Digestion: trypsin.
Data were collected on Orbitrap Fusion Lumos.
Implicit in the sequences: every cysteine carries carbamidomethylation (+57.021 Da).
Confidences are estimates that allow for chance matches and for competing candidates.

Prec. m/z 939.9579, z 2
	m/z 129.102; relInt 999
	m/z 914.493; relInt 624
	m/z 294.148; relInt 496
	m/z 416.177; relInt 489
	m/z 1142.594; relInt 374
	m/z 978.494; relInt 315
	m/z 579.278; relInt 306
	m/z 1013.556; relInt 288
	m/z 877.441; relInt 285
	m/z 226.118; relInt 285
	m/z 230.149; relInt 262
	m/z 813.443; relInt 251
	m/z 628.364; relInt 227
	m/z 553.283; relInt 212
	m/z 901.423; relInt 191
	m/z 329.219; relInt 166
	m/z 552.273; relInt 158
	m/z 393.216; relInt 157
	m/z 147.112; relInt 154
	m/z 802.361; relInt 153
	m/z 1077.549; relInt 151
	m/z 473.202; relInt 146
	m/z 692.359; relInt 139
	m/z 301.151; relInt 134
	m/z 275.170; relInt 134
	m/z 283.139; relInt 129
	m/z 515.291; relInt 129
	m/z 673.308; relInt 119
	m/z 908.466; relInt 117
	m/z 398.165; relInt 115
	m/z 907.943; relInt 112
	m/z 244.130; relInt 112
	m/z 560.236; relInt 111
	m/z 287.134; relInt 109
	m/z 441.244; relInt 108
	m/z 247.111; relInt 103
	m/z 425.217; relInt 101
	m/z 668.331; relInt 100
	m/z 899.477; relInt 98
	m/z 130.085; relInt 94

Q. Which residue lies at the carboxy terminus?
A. The residue is lysine (K).

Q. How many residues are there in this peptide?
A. Peptide length = 18 residues.

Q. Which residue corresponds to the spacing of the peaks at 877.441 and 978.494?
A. Peak-to-peak difference 101.053; matches threonine (T), residue mass 101.048.

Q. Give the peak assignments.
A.
147.11,y1 +K
294.15,y2 +M[Oxidation]
393.22,y3 +V
579.28,y5 +GE
692.36,y6 +L
877.44,y8 +GQ
978.49,y9 +T
1077.55,y10 +V
301.15,b3 +GDK
416.18,b4 +D
473.20,b5 +G
560.24,b6 +S
673.31,b7 +L
802.36,b8 +E
901.42,b9 +V
129.10,y1-H2O
130.09,y1-NH3
230.15,y2-CH4SO
329.22,y3-CH4SO
628.36,y6-CH4SO
813.44,y8-CH4SO
914.49,y9-CH4SO
1013.56,y10-CH4SO
283.14,b3-H2O
398.17,b4-H2O
244.13,int(DK)
247.11,int(VM[Oxidation])
287.13,int(TGQ)

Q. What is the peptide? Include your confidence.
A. GDKDGSLEVTGQLGEVM[Oxidation]K
How sure: very high

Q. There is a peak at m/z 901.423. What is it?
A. The ion at m/z 901.423 is b9, corresponding to the first 9 residues (GDKDGSLEV), charge 1+.

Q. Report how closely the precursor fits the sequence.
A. Calculated m/z: 939.9593; error: -1.5 ppm.

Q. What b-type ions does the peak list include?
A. b3, b4, b5, b6, b7, b8 and b9.